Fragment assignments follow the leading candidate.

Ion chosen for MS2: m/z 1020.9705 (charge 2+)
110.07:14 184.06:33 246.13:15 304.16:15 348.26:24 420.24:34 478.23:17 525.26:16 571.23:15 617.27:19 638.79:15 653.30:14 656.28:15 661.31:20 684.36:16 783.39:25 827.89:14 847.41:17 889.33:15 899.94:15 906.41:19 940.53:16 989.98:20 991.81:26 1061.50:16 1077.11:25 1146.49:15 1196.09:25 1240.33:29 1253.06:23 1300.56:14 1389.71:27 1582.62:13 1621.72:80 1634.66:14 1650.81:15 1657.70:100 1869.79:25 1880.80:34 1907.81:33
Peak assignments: y2 +ER 304.16, y12 1621.72, b1 +(+304.21)-D 420.24, b3 +YT 684.36, b4 +Y 847.41, b6-H2O 1061.50
Hits: {"(+304.21)-DYTYMTQC(+57.02)LQEER": "90%"}
Mods: a TMTpro tag on the N-terminus and carbamidomethylation on C8
Chemical formula: C80[13C]7H134N20[15N]2O30S2
Monoisotopic mass: 2039.9253 Da
Precursor mass error: +0.6 ppm
Backbone bonds with an ion: 4 of 12
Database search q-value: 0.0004
Source protein: Transmembrane and coiled-coil domains protein 2 (TMCC2, O75069)
Protein positions: 547-559

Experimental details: Material from Homo sapiens was analysed. Conditions of this sample: run type: fraction series; material: spinal cord tissue; extract: high-pH reversed-phase peptide fraction; fraction: 55. Proteolysis: trypsin. Recorded with HCD fragmentation (instrument: Orbitrap Astral).